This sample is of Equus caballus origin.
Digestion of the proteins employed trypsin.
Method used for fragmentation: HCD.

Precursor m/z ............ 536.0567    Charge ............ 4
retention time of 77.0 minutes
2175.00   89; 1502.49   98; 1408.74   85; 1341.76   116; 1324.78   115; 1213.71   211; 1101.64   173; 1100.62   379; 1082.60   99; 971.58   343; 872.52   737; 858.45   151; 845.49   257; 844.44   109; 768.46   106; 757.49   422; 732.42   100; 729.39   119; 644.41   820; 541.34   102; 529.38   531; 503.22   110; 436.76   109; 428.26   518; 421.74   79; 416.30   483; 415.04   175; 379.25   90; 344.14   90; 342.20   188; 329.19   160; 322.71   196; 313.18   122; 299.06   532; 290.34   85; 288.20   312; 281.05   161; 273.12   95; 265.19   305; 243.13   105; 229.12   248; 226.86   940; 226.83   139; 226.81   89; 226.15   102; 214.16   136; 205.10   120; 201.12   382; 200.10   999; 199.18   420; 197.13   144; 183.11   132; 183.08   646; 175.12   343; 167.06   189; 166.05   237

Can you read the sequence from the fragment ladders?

With m/z 536.0567 and charge 4+, the precursor has a neutral mass of 2140.198 Da.

y series, C-terminal end first, starting from the mass of water plus a proton (19.018):
y1 175.12: +156.10 = R
y2 288.20: +113.08 = L/I
y3 416.30: +128.10 = K
y4 529.38: +113.08 = L/I
y5 644.41: +115.03 = D
y6 757.49: +113.08 = L/I
y7 872.52: +115.03 = D
y8 971.58: +99.06 = V
y9 1100.62: +129.04 = E
y10 1213.71: +113.09 = L/I
y11 1341.76: +128.05 = Q
From the final y ion to the full peptide (MH+): 799.44 = residues left unassigned

b series (read from the N-terminus; start 1.007, a proton):
b2 200.10: +199.09 = a gap that may be A + Q (this step gives no order)
b3 313.18: +113.08 = L/I

Given the precursor mass, the b ion at 313.18 and the y ion at 1341.76 break bonds that are 487.27 apart: residues left unassigned

Putting the steps together: <199.09>L<487.27>QLEVDLDLKLR. This is not a full sequence. Each L may be isoleucine.

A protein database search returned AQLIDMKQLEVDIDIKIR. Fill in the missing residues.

Gap 199.09 -> AQ (199.096)
Gap 487.27 -> IDMK (487.246)
Peptide mass: 2140.193 Da (calculated).

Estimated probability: 99%
Marked peaks:
| m/z | ion |
|---|---|
| 175.12 | y1 |
| 288.20 | y2 |
| 416.30 | y3 |
| 529.38 | y4 |
| 265.19 | y4(2+) |
| 644.41 | y5 |
| 322.71 | y5(2+) |
| 757.49 | y6 |
| 379.25 | y6(2+) |
| 872.52 | y7 |
| 436.76 | y7(2+) |
| 971.58 | y8 |
| 1100.62 | y9 |
| 1213.71 | y10 |
| 1341.76 | y11 |
| 200.10 | b2 |
| 313.18 | b3 |
| 183.08 | b2-NH3 |
| 201.12 | int. ID-CO |
| 229.12 | int. ID |
| 243.13 | int. LE |
| 342.20 | int. LID |
| 344.14 | int. EVD |